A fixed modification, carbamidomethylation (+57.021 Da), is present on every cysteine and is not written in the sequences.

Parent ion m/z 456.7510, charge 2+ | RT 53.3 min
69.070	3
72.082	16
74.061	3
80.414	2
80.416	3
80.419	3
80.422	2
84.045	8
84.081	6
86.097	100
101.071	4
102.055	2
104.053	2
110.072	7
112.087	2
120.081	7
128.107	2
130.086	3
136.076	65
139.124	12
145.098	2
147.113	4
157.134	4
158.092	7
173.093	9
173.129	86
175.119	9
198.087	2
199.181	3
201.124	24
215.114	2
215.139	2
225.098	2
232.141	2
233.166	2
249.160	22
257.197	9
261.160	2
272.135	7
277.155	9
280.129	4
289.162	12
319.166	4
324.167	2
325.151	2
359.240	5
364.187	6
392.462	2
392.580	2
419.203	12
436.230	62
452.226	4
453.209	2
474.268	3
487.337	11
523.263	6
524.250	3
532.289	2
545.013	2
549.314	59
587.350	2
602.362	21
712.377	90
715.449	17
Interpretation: SLYLFGGR
How sure: 99%
Could also be: -
Molecular formula: C43H65N11O11; Explained intensity: 74%; Cleavages seen: 6 of 7; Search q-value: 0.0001
Fragment matches: 86.097 [L/I immonium], 112.087 [R-NH3 immonium], 120.081 [F immonium], 136.076 [Y immonium], 158.092 [y1-NH3], 173.129 [a2], 175.119 [y1], 201.124 [b2], 215.114 [y2-NH3], 232.141 [y2], 233.166 [int LF-CO], 249.160 [int LY-CO], 261.160 [int LF], 272.135 [y3-NH3], 277.155 [int LY], 289.162 [y3], 364.187 [b3], 419.203 [y4-NH3], 436.230 [y4], 532.289 [y5-NH3], 549.314 [y5], 712.377 [y6]

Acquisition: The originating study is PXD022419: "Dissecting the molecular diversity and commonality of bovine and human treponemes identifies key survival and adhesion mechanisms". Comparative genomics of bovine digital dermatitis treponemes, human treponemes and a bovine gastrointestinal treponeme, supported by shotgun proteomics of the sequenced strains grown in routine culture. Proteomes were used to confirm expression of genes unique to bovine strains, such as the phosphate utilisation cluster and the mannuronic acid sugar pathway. Conditions of this sample: organism: Treponema phagedenis; material: cell pellet. Protease used: trypsin. Recorded on Q Exactive.